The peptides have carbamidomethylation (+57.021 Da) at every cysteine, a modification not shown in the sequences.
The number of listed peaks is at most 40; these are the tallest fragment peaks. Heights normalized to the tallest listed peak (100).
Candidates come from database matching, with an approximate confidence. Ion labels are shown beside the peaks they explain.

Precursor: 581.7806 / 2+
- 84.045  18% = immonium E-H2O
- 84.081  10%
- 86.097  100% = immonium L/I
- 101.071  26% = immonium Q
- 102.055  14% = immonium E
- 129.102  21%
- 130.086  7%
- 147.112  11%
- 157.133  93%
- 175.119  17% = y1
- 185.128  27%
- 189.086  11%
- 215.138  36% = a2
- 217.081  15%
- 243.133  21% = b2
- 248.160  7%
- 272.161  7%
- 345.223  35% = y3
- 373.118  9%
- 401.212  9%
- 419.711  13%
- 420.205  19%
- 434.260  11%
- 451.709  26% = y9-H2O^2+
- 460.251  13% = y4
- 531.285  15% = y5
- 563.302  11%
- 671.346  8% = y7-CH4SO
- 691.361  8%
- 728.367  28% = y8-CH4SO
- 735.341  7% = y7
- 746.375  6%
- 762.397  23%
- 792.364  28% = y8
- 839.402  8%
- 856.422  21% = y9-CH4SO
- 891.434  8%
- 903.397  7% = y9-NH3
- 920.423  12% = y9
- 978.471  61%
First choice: LEQGGM(+15.99)ADGLR, 0.99
Elemental formula: C46H79N15O18S
Theoretical neutral mass: 1161.5448 Da
Precursor mass error: +1.6 ppm
Backbone bonds with an ion: 7 of 10
Source protein: U4/U6.U5 tri-snRNP-associated protein 1 (Sart1, Q9Z315)
Taxon: Mus musculus
Likely also present: AISEAQESVTK/2 at m/z 581.80, with 147.11 -> y1, 185.13 -> b2, 248.16 -> y2, 272.16 -> b3, 434.26 -> y4, 563.30 -> y5, 691.36 -> y6, 762.40 -> y7, 891.43 -> y8, 978.47 -> y9

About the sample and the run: The sample was sourced from Mus musculus. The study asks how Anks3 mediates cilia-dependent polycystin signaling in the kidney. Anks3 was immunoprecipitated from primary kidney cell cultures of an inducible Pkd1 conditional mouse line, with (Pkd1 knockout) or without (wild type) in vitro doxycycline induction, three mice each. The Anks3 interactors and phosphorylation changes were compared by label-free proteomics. Recorded for this sample: strain: Pkd1 flox/flox; Pax8rtTA; TetOCre; material: primary kidney cell culture; extract: anti-Anks3 immunoprecipitate, 75 kDa gel band. Digest: trypsin. The mass spectrometer used for acquisition was Q Exactive Plus.